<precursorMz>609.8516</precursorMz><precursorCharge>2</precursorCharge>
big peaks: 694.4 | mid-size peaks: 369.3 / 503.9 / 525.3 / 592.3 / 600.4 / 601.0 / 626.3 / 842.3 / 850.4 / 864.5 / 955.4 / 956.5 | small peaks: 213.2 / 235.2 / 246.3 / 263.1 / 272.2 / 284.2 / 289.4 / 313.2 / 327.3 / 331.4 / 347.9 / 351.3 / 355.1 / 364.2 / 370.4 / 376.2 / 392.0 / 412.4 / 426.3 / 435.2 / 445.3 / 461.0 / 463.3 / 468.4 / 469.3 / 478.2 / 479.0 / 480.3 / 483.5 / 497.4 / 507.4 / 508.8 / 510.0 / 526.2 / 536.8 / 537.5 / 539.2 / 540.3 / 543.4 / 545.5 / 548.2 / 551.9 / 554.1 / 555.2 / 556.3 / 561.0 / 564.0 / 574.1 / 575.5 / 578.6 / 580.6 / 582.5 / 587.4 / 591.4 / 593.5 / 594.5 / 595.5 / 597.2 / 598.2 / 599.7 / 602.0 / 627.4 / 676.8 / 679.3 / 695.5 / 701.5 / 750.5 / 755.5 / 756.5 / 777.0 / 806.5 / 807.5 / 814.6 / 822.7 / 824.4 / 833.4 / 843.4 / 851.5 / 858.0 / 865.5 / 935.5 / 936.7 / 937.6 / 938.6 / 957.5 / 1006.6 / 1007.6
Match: LVAAGLPNNPPR (confident, 99%)
Modifications: none; Intensity explained: 54%; Bond coverage: 7 of 11; Order taken from the database: L1-V2, P10-R12
Labelled peaks: b4 355.1, y3 369.3, y3 13C 370.4, b5 412.4, y9²⁺ 468.4, a6 497.4, y10²⁺ 503.9, b6-H2O 507.4, b6 525.3, b6 13C 526.2, y5 597.2, y5 13C 598.2, parent-H2O²⁺ 601.0, y6 694.4, y6 13C 695.5, y7 807.5, b9-NH3 833.4, b9 850.4, b9 13C 851.5, y8 864.5, y8 13C 865.5, y9 935.5, y9 13C 936.7, y10 1006.6, y10 13C 1007.6

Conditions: The study covers Bathymodiolus thermophilus and Bathymodiolus azoricus. Sample conditions: material: gill tissue. Proteins were subjected to digestion with trypsin. Low-resolution MS/MS; allow 0.5 m/z on fragment masses.